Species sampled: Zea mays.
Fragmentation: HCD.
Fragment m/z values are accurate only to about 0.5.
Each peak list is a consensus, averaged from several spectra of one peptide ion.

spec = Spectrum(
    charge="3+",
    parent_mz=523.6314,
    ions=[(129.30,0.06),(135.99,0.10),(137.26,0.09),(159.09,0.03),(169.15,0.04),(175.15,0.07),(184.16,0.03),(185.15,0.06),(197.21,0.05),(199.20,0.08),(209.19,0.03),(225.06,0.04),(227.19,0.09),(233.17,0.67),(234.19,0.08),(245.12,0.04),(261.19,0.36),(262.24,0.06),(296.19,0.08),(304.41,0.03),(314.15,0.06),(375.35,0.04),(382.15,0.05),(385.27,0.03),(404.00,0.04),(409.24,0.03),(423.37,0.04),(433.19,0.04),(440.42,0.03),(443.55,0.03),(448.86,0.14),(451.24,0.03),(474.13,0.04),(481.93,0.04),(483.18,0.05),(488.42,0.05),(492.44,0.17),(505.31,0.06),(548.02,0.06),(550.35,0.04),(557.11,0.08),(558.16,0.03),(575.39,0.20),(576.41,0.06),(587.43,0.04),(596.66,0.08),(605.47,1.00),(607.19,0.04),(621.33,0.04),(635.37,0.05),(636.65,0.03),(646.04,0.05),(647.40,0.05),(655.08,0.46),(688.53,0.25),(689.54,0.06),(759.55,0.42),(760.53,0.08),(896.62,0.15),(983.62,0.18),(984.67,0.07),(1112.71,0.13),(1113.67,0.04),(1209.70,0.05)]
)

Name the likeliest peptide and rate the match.
1) FIVPESHAISLLSR | high, 99%

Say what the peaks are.
  175.15 y1
  233.17 a2
  261.19 b2
  375.35 y3
  448.86 y8^2+
  488.42 y4
  492.44 y9^2+
  557.11 y10^2+
  575.39 y5
  576.41 y5 13C
  605.47 y11^2+
  655.08 y12^2+
  688.53 y6
  689.54 y6 13C
  759.55 y7
  760.53 y7 13C
  896.62 y8
  983.62 y9
  984.67 y9 13C
  1112.71 y10
  1113.67 y10 13C
  1209.70 y11